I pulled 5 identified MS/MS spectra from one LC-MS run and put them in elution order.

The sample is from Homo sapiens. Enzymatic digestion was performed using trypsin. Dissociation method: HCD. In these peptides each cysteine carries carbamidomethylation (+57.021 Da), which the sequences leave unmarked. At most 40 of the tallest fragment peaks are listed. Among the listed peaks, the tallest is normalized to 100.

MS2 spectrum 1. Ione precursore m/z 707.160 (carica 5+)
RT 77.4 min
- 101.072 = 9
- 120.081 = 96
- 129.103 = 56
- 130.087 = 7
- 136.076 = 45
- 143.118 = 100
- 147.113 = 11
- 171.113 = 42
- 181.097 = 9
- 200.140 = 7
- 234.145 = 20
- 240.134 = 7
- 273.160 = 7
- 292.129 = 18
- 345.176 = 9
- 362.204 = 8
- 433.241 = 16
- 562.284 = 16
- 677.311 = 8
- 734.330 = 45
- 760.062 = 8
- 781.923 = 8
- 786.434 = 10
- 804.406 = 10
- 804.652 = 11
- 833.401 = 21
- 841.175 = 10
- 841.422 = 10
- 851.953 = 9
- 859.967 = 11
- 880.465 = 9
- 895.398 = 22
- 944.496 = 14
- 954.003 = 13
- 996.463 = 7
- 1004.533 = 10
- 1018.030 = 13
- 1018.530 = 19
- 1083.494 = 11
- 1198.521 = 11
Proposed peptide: AVFPSIVGRPRHQGVMVGMGQKDSYVGDEAQSK as its M+1 isotope (0.90)
Interpreted peaks: 147.113: y_1, 234.145: y_2, 362.204: y_3, 433.241: y_4, 562.284: y_5, 677.311: y_6, 734.330: y_7, 833.401: y_8, 996.463: y_9, 1083.494: y_10, 1198.521: y_11, 171.113: b_2, 129.103: y_1-H2O, 130.087: y_1-NH3, 345.176: y_3-NH3, 143.118: a_2, 101.072: Imm-Q, 120.081: Imm-F, 136.076: Imm-Y

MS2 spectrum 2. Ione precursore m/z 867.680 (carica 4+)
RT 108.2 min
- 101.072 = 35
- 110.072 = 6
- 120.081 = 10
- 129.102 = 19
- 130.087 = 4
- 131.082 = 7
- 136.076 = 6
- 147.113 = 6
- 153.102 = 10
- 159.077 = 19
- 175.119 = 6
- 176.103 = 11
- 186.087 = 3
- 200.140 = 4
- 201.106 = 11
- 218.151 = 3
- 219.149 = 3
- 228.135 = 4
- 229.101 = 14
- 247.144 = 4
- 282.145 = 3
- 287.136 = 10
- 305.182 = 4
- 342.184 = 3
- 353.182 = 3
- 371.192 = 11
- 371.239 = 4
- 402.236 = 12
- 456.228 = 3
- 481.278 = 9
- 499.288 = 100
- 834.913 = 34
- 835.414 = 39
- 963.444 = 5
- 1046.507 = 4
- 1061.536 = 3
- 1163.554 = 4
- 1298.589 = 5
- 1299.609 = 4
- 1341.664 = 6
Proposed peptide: TGQPMIN[Deamidated]LYTDRETGKLKGEATVSFDDPPSAK (0.85)
Interpreted peaks: 147.113: y_1, 218.151: y_2, 305.182: y_3, 402.236: y_4, 499.288: y_5, 963.444: y_9, 1163.554: y_11, 159.077: b_2, 287.136: b_3, 129.102: y_1-H2O, 130.087: y_1-NH3, 200.140: y_2-H2O, 481.278: y_5-H2O, 131.082: a_2, 186.087: internal-GQ, 201.106: internal-PM-CO, 229.101: internal-PM, 282.145: internal-PPS, 342.184: internal-PMI, 353.182: internal-PPSA, 101.072: Imm-Q, 120.081: Imm-F, 136.076: Imm-Y

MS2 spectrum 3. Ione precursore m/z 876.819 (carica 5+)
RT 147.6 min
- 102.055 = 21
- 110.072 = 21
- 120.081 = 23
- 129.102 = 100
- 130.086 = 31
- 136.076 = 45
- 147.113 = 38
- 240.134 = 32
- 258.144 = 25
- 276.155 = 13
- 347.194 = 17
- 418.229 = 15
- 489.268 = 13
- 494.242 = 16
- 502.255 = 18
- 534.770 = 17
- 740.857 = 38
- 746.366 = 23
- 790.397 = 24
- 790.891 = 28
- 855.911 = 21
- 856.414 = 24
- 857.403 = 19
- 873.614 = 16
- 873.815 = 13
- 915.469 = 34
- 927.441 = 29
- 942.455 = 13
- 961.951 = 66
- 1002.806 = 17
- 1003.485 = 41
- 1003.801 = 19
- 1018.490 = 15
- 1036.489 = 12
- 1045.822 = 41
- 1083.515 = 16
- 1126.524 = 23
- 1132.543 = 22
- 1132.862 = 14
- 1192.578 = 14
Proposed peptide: MRGTISREHPWEVMPDLYFYRDPEEIEKEEQAAAEK (0.90)
Interpreted peaks: 147.113: y_1, 276.155: y_2, 347.194: y_3, 418.229: y_4, 489.268: y_5, 746.366: y_7, 502.255: y_9 2+, 1132.543: y_10, 534.770: b_9 2+, 740.857: b_12 2+, 494.242: b_12 3+, 790.397: b_13 2+, 855.911: b_14 2+, 961.951: b_16 2+, 1018.490: b_17 2+, 927.441: b_22 3+, 1002.806: b_24 3+, 1045.822: b_25 3+, 1083.515: b_26 3+, 1126.524: b_27 3+, 129.102: y_1-H2O, 130.086: y_1-NH3, 258.144: y_2-H2O, 857.403: y_8-H2O, 102.055: Imm-E, 110.072: Imm-H, 120.081: Imm-F, 136.076: Imm-Y, 790.891: b_13 2+ iso1, 856.414: b_14 2+ iso1

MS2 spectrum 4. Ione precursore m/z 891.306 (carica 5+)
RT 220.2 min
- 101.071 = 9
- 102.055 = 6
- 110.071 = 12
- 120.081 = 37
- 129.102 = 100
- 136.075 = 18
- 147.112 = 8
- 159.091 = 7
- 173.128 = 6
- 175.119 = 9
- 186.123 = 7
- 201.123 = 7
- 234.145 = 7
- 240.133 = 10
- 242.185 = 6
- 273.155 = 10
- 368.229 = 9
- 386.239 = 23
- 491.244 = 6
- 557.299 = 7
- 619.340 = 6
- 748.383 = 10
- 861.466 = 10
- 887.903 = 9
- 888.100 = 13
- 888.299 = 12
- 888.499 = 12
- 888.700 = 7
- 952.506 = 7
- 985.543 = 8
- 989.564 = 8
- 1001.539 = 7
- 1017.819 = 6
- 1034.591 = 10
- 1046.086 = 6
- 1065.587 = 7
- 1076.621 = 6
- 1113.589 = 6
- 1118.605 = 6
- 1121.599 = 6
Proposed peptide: SGKLKGDDLQAIKQELTQIKQKVDSLLENLEKIEKEQSK (0.90)
Interpreted peaks: 147.112: y_1, 234.145: y_2, 491.244: y_4, 619.340: y_5, 748.383: y_6, 861.466: y_7, 989.564: y_8, 1118.605: y_9, 1001.539: y_17 2+, 1065.587: y_18 2+, 273.155: b_3, 386.239: b_4, 1113.589: b_11, 557.299: b_11 2+, 129.102: y_1-H2O, 368.229: b_4-H2O, 101.071: Imm-Q, 102.055: Imm-E

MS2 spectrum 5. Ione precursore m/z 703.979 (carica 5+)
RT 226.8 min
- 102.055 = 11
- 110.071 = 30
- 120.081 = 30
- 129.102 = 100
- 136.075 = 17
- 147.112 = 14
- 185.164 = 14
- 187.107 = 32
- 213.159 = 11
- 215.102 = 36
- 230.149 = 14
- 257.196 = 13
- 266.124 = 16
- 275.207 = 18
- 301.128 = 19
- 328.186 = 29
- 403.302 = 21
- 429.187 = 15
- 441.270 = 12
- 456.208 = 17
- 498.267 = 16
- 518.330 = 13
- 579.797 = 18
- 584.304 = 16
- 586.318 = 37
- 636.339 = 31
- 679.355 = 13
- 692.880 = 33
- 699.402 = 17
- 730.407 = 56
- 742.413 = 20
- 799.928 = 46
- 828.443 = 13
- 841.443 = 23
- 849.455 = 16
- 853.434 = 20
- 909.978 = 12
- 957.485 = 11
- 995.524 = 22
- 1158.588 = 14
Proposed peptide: TKENILEEFSKVTEGLVDVILYHQPDDKKK (0.99)
Interpreted peaks: 147.112: y_1, 275.207: y_2, 403.302: y_3, 518.330: y_4, 730.407: y_6, 995.524: y_8, 498.267: y_8 2+, 1158.588: y_9, 579.797: y_9 2+, 636.339: y_10 2+, 692.880: y_11 2+, 742.413: y_12 2+, 799.928: y_13 2+, 849.455: y_14 2+, 230.149: b_2, 586.318: b_5, 699.402: b_6, 828.443: b_7, 957.485: b_8, 853.434: b_15 2+, 909.978: b_16 2+, 129.102: y_1-H2O, 257.196: y_2-H2O, 841.443: y_7-NH3, 456.208: b_4-NH3, 185.164: internal-LV-CO, 187.107: internal-VD-CO, 213.159: internal-LV, 215.102: internal-VD, 266.124: internal-HQ, 301.128: internal-YH, 328.186: internal-LVD, 429.187: internal-YHQ, 441.270: internal-DVIL, 584.304: internal-PDDKK, 102.055: Imm-E, 110.071: Imm-H, 120.081: Imm-F, 136.075: Imm-Y